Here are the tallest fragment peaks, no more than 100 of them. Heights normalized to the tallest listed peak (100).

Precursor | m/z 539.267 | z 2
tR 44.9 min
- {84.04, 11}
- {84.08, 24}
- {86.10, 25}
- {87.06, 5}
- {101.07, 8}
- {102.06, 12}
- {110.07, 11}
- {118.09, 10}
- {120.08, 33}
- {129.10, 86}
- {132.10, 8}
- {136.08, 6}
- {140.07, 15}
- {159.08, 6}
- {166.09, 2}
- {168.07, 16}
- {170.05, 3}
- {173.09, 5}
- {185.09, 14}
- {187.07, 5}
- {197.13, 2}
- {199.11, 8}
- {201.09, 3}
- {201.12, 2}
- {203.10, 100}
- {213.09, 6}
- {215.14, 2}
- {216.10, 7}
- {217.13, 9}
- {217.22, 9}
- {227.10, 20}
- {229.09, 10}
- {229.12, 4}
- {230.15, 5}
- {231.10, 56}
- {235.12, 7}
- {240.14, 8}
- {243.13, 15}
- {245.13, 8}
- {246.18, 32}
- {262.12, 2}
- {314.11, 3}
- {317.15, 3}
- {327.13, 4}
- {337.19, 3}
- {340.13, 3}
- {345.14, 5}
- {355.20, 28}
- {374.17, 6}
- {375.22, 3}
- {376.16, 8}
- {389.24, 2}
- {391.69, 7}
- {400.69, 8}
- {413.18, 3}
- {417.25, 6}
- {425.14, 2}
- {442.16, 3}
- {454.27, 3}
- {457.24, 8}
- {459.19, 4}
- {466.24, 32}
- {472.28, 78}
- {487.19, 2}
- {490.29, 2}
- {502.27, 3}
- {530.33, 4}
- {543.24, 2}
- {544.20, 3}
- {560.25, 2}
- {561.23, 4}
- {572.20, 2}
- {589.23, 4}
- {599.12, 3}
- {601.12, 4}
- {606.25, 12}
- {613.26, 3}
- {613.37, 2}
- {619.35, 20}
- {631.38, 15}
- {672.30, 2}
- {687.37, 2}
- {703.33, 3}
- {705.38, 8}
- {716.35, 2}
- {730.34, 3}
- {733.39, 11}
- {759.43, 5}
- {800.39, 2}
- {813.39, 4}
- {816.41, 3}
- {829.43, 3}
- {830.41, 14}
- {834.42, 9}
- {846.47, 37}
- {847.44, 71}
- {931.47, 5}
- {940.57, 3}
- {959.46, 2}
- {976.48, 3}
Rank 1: TENNFPEKV
Chance of being right: 99%
Other contenders: n/a
PTMs: none
Monoisotopic mass: 1076.5138 Da
Cleavages seen: 8 of 8
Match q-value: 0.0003
Precursor neutral mass: 1076.519 Da
Peak assignments: E-H2O immonium at 84.04; K-NH3 immonium at 84.08; N immonium at 87.06; E immonium at 102.06; y_1 at 118.09; F immonium at 120.08; int(PE-CO) at 199.11; a_2 at 203.10; b_2-H2O at 213.09; int(PE) at 227.10; int(NN) at 229.09; b_2 at 231.10; y_2 at 246.18; int(NF) at 262.12; a_3 at 317.15; b_3-H2O at 327.13; int(PEK-H2O) at 337.19; b_3 at 345.14; int(PEK) at 355.20; y_3 at 375.22; int(NNF) at 376.16; b_4-NH3 at 442.16; y_4-H2O at 454.27; b_4 at 459.19; y_4 at 472.28; int(FPEK) at 502.27; b_5-NH3 at 589.23; b_5 at 606.25; y_5 at 619.35; y_6-NH3 at 716.35; y_6 at 733.39; y_7-H2O at 829.43; y_7-NH3 at 830.41; y_7 at 847.44; y_8-NH3 at 959.46; y_8 at 976.48
Apparently also in the isolation window: FPESQTKEL, charge 2, m/z 539.78; its peaks: y_1 at 132.10; b_2 at 245.13; b_3 at 374.17; y_3 at 389.24; y_4 at 490.29; y_6 at 705.38; y_7 at 834.42; y_8 at 931.47

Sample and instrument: The sample analysed here came from Homo sapiens. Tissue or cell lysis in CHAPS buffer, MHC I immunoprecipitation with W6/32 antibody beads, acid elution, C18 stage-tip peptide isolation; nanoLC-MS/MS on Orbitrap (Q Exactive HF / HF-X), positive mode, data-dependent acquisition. Keep in mind that nobody digested this sample with a protease before measuring it.